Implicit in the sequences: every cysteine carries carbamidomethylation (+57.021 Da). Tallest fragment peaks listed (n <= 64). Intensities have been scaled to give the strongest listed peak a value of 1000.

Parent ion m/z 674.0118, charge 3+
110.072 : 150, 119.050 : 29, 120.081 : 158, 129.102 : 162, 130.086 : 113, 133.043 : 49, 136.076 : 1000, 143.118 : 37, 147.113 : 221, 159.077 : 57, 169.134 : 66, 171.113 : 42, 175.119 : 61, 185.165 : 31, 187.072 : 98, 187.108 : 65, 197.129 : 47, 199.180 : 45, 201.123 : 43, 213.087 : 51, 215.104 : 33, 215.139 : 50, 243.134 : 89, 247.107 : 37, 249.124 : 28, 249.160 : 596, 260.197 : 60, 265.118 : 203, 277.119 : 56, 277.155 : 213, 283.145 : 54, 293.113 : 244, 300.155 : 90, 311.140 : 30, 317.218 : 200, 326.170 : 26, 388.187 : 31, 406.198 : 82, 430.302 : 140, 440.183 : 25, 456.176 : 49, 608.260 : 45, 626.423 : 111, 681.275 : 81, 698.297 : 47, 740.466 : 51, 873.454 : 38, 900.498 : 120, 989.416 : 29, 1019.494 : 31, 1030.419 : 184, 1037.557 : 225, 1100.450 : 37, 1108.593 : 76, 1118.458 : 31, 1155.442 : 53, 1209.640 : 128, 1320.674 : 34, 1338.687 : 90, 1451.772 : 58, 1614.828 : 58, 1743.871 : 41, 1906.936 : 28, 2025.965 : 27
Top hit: IYEYLETAHCNPVLGLK (almost certain, 99%)
PTMs: only the fixed ones
Formula: C92H142N22O27S
Calculated monoisotopic mass: 2019.0135 Da
Precursor error: +0.0 ppm
Backbone bonds with an ion: 15 of 16
From protein: dipeptidase E (LOC118273750, A0A2H1WLQ0)
Position in protein: 180-196
Neutral mass: 2019.014 Da
Residues whose order the peaks leave open: P12-V13
Fragment annotation: 110.072 [immonium H]; 129.102 [y1-H2O]; 130.086 [y1-NH3]; 133.043 [immonium C(cam)]; 136.076 [immonium Y]; 143.118 [int(LG-CO)]; 147.113 [y1]; 169.134 [int(PV-CO)]; 171.113 [int(LG)]; 197.129 [int(PV)]; 215.139 [int(LE-CO)]; 243.134 [int(LE)]; 249.160 [a2]; 260.197 [y2]; 265.118 [int(YE-CO)]; 277.155 [b2]; 293.113 [int(YE)]; 317.218 [y3]; 388.187 [b3-H2O]; 406.198 [b3]; 430.302 [y4]; 456.176 [int(YEY)]; 626.423 [y6]; 740.466 [y7]; 900.498 [y8]; 1037.557 [y9]; 1108.593 [y10]; 1209.640 [y11]; 1320.674 [y12-H2O]; 1338.687 [y12]; 1451.772 [y13]; 1614.828 [y14]; 1743.871 [y15]; 1906.936 [y16]

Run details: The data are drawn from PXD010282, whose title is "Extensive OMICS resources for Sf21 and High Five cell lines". The study covers Spodoptera frugiperda and Trichoplusia ni. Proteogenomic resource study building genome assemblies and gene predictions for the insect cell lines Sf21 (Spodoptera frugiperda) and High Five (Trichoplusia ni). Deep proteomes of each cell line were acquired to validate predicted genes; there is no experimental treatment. Experimental condition: strain: Sf21; material: cells; extract: tryptic peptides, high pH reversed-phase prefractionated; method: MaxQuant Andromeda peak list, HCD FTMS. Digestion protease: trypsin. Multiply charged fragments may be listed at their singly charged m/z, since the data were charge-deconvoluted.